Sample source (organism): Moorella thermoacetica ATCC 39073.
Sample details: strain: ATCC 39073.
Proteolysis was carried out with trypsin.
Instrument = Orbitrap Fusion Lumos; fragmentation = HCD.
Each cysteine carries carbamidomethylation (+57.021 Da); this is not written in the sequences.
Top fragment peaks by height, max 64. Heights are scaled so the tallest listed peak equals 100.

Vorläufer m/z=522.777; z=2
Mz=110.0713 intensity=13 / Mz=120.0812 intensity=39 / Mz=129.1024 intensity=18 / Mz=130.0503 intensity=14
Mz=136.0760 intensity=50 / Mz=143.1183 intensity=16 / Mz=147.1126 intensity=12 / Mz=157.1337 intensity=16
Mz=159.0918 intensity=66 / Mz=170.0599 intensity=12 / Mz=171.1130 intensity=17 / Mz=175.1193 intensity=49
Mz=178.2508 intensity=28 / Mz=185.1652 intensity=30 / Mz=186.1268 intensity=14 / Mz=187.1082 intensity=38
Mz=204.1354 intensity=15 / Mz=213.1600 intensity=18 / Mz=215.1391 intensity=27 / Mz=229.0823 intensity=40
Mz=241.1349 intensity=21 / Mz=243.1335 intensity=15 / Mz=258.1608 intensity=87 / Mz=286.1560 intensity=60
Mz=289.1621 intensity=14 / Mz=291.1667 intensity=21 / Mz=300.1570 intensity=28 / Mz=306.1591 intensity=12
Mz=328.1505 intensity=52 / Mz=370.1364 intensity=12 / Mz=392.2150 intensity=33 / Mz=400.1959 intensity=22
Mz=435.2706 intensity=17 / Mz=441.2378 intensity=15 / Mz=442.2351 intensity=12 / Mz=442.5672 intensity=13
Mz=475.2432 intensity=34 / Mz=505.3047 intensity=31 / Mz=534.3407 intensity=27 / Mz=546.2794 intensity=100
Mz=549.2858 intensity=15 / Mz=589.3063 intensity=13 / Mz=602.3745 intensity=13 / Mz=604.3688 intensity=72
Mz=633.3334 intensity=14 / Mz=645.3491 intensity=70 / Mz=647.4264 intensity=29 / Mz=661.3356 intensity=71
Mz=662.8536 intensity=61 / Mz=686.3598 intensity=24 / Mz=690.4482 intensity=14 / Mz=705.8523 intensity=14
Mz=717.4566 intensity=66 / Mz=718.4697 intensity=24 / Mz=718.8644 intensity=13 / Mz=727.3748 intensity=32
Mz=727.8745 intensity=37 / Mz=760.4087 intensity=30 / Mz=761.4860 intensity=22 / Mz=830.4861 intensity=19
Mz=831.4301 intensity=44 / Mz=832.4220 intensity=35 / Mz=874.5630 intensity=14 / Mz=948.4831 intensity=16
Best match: GGVWVAWGGR
Reliability: 90%
Other candidates: none found
Mods: none | Calculated monoisotopic mass: 1043.5301 Da | Intensity explained: 21% | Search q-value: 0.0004 | Observed mass: 1043.539 Da | Residues whose order the peaks leave open: G1-V3
Fragment assignments: [(159.0918, "immonium W"), (175.1193, "y1"), (186.1268, "a3"), (289.1621, "y3"), (400.1959, "b4"), (475.2432, "y4"), (546.2794, "y5"), (645.3491, "y6"), (831.4301, "y7")]